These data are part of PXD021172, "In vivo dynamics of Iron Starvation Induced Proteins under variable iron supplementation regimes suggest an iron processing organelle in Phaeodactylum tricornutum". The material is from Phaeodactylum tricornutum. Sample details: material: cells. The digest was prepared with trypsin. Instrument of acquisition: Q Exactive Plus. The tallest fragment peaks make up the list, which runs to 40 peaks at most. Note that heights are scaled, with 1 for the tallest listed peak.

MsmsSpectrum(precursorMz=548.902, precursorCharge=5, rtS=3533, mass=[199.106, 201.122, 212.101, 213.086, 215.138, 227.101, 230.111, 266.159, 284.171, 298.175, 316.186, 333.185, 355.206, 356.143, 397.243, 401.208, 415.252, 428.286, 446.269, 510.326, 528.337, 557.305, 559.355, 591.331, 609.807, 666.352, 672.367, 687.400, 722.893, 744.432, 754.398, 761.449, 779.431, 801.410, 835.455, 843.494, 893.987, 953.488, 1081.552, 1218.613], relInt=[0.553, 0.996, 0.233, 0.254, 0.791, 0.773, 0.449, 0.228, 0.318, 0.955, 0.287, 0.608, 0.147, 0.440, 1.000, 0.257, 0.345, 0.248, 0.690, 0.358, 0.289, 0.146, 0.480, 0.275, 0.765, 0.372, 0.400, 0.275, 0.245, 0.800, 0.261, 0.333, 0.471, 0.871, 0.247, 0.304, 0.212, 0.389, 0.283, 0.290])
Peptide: TLTVLPEEATQLLIHQAQYHVAHK
Certainty: confident, 99%
Lower-ranked matches: none in contention
Modified residues: none
Elemental formula: C124H198N34O36
Calculated monoisotopic mass: 2739.4708 Da
Backbone bonds with an ion: 15 of 23
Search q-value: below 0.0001
Organism: Phaeodactylum tricornutum
Precursor neutral mass: 2739.474 Da
Residues whose order the peaks leave open: T1-L2, P6-A9, T10-Q11, A17-Q18, H20-V21, H23-K24
Explained peaks: 284.171 is y2+ | 355.206 is y3+ | 591.331 is y5+ | 754.398 is y6+ | 953.488 is y8+ | 1081.552 is y9+ | 1218.613 is y10+ | 609.807 is y10++ | 666.352 is y11++ | 722.893 is y12++ | 779.431 is y13++ | 893.987 is y15++ | 215.138 is b2+ | 316.186 is b3+ | 415.252 is b4+ | 528.337 is b5+ | 266.159 is y2-H2O+ | 298.175 is b3-H2O+ | 397.243 is b4-H2O+ | 510.326 is b5-H2O+ | 199.106 is internal-PE-CO | 201.122 is internal-TV | 212.101 is internal-TQ-H2O | 227.101 is internal-PE | 230.111 is internal-TQ | 356.143 is internal-PEE